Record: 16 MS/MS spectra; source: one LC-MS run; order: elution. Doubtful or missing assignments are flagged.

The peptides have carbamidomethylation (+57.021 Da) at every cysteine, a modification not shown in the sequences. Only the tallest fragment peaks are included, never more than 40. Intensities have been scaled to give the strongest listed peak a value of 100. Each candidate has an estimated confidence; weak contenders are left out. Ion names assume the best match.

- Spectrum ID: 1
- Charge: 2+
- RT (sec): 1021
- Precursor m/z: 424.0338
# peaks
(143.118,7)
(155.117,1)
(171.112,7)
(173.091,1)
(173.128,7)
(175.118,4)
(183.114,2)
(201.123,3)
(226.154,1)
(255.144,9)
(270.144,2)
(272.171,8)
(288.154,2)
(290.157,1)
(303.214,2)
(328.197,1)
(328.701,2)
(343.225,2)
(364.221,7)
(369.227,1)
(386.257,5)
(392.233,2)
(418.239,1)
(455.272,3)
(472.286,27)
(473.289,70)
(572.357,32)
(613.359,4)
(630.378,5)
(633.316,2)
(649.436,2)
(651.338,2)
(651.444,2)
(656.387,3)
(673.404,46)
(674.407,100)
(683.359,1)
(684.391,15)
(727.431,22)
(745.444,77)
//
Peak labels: -
Assignment: no peptide assigned

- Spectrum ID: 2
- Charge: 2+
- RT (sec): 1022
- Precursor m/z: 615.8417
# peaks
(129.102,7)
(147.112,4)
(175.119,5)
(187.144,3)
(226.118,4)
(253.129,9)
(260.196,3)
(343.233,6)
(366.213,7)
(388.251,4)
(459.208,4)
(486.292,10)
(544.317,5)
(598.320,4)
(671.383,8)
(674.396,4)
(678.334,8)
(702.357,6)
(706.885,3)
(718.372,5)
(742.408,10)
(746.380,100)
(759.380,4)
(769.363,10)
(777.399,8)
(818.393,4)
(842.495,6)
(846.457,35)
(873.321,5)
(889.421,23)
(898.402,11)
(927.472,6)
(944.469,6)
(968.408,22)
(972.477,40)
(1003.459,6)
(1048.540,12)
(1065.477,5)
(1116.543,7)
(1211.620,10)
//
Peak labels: -
Assignment: not identified

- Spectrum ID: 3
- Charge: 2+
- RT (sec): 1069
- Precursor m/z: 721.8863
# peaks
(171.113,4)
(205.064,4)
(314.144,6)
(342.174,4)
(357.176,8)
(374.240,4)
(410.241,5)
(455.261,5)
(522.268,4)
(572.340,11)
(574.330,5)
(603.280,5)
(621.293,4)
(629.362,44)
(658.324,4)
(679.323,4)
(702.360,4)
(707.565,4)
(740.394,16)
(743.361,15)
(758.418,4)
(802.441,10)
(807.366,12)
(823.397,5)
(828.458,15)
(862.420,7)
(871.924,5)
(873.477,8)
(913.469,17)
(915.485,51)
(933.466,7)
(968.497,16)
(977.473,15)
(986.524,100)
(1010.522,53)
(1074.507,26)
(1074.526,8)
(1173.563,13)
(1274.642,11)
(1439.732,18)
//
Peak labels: -
Assignment: not identified
Seems to contain ions of: LGANVASAQGPTGLGK/2 at m/z 720.89, with 171.113 (b2); 374.240 (y4); 455.261 (b5); 572.340 (y6); 629.362 (y7); 828.458 (y9); 915.485 (y10); 986.524 (y11)

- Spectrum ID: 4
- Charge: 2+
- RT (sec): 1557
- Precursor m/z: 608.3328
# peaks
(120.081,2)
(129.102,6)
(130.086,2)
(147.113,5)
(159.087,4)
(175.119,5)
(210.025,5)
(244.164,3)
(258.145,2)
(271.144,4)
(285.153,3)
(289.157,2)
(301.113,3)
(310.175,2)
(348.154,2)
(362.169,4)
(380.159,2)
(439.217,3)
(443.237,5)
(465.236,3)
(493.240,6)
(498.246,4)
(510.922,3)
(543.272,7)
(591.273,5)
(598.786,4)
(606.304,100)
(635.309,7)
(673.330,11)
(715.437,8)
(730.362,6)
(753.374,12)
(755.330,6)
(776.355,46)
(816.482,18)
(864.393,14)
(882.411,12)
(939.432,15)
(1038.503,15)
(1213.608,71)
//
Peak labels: 147.113 (y1 +K); 244.164 (y2 +P); 715.437 (y7); 816.482 (y8 +T); 301.113 (b3 +DAN); 129.102 (y1-H2O); 130.086 (y1-NH3)
Assignment: DANVTGITLSPK (prob. 0.80); else something unlisted (prob. 0.20)

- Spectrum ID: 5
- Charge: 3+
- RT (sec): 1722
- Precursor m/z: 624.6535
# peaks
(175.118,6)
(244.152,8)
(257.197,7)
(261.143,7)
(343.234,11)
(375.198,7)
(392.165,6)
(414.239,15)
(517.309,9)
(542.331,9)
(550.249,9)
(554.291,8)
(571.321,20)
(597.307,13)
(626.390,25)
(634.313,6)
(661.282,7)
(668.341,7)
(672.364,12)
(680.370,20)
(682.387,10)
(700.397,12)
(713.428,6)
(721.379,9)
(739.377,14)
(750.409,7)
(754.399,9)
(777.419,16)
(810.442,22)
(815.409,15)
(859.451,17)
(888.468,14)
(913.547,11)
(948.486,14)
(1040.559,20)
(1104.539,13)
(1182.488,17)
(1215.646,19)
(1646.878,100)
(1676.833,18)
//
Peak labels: 343.234 (y3 +PVK); 542.331 (y6 +GAA); 700.397 (y8 +GT); 815.409 (b7); 682.387 (y8-H2O)
Assignment: SGLQWKDVEEGTGAAPVK (prob. 0.60); else something unlisted (prob. 0.40)
Further peaks fit a co-eluting peptide: VQFQRPAVGNPYLTQR/3 at m/z 625.34, with 175.118 (y1); 517.309 (y4); 680.370 (y5); 948.486 (y8); 1215.646 (y11); 1646.878 (y14)

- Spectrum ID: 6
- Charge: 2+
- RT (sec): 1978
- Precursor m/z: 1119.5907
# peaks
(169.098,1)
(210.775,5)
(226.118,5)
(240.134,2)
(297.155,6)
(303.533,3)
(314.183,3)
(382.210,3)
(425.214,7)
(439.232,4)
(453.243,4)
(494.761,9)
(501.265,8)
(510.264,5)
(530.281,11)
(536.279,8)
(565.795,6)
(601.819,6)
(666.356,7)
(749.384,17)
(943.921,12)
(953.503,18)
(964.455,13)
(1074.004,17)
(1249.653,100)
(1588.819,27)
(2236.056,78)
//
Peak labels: -
Assignment: not identified
Seems to contain ions of: APAGAAAPAAPAAAAAAAPQAQPAAVPQAPAAAAAPAADK/3 at m/z 1118.92, with 169.098 (b2); 240.134 (b3); 297.155 (b4); 439.232 (b6); 501.265 (y5); 510.264 (b7); 953.503 (y11); 1249.653 (y14)

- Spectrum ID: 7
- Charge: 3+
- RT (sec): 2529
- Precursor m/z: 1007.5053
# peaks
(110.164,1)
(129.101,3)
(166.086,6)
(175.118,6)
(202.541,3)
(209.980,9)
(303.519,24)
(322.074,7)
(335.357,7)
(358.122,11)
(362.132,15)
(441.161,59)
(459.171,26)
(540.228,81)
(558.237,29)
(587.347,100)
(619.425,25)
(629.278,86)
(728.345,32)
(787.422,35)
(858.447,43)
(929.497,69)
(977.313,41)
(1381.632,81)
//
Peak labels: -
Assignment: none found

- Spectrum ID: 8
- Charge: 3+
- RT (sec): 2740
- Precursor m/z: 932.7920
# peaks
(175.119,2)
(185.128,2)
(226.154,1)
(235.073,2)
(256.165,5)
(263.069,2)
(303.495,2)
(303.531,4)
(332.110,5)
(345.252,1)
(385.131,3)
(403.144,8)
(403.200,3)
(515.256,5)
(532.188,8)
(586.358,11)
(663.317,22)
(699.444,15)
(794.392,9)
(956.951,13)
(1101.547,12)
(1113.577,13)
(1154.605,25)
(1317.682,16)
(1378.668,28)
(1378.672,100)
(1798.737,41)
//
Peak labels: -
Assignment: no confident match

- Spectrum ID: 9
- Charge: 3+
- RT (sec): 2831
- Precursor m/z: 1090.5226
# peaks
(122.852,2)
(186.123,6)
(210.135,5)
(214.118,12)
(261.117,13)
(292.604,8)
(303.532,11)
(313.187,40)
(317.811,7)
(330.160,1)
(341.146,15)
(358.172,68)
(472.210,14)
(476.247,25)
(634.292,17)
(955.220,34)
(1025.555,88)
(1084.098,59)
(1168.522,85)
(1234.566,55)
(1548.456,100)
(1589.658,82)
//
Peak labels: -
Assignment: unknown

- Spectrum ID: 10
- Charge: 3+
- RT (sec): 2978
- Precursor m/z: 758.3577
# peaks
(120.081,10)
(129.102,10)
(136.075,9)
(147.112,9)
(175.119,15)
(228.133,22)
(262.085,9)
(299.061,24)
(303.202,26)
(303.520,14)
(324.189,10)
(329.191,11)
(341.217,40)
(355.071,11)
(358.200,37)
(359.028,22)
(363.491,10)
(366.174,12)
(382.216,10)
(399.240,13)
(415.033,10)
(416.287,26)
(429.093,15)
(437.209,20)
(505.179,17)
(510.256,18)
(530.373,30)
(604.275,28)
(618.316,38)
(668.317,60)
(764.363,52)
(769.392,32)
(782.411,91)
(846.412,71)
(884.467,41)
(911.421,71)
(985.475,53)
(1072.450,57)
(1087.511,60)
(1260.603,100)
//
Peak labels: -
Assignment: unknown

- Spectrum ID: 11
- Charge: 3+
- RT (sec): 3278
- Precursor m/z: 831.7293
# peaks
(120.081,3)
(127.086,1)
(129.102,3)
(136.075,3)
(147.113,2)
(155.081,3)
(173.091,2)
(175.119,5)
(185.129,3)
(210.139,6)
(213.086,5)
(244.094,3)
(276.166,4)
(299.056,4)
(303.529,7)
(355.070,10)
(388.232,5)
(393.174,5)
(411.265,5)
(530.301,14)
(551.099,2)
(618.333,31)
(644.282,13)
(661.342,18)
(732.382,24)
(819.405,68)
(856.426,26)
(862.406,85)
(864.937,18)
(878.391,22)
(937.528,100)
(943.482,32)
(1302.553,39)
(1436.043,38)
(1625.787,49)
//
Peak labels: 175.119 (y1 +R); 388.232 (y4 +AAA); 530.301 (y6 +AA); 661.342 (y7 +M); 732.382 (y8 +A); 819.405 (y9 +S)
Assignment: LSATDQDQEVKDCAISAMAAAAAR (prob. 0.90)
Modifications: only the fixed ones; Elemental formula: C100H169N31O39S2; Precursor mass error: +1.0 ppm

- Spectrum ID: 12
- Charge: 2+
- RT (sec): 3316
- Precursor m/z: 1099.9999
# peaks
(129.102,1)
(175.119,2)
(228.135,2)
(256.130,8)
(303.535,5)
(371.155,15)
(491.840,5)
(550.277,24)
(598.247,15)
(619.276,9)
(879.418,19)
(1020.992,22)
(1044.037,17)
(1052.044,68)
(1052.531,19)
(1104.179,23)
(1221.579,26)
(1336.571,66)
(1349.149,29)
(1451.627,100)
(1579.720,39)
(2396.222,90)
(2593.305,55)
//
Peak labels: -
Assignment: none found

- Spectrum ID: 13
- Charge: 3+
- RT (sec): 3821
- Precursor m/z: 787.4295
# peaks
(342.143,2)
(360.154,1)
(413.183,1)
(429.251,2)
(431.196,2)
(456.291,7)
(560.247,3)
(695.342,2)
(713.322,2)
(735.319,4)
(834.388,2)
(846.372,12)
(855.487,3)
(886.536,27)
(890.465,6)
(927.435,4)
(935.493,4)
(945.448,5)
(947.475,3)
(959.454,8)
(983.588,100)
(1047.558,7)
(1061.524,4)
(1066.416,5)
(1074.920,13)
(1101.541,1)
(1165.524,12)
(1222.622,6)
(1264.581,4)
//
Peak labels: -
Assignment: not identified

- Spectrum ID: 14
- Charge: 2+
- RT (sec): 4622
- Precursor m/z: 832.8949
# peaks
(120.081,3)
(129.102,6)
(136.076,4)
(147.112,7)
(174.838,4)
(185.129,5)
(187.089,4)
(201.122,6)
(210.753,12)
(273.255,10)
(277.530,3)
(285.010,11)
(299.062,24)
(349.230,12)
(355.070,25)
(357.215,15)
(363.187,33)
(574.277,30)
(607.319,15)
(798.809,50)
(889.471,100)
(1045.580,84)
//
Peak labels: -
Assignment: no confident match

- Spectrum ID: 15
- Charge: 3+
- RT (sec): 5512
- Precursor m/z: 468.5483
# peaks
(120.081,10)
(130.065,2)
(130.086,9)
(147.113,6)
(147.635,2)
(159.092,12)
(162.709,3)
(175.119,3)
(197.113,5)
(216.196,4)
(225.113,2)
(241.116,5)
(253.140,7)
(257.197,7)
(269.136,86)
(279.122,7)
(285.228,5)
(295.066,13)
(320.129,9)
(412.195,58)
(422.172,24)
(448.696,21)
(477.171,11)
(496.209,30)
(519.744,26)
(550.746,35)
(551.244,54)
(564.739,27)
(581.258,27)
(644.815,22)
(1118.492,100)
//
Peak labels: -
Assignment: no reliable match

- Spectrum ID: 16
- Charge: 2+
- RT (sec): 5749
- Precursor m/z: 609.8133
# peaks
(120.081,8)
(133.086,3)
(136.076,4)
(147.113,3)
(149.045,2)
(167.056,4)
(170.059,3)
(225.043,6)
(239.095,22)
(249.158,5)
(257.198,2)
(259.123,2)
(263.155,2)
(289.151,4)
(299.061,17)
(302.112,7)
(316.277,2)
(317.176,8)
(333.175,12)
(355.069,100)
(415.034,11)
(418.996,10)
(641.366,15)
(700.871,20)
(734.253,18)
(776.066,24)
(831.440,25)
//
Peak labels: 147.113 (y1 +K); 641.366 (y5); 302.112 (b2 +WD); 120.081 (Imm-F); 136.076 (Imm-Y)
Assignment: WDYIFSFIK (prob. 0.60); else something unlisted (prob. 0.40)

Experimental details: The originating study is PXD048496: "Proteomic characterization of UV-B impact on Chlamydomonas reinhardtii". The material is from Chlamydomonas reinhardtii. Experimental condition: material: cells, membrane-enriched pellet; treatment: control (UV-B blocked); time: 16 h; medium: High Salt Medium. Peptides were generated by digestion with trypsin. The mass spectrometer was Q Exactive HF.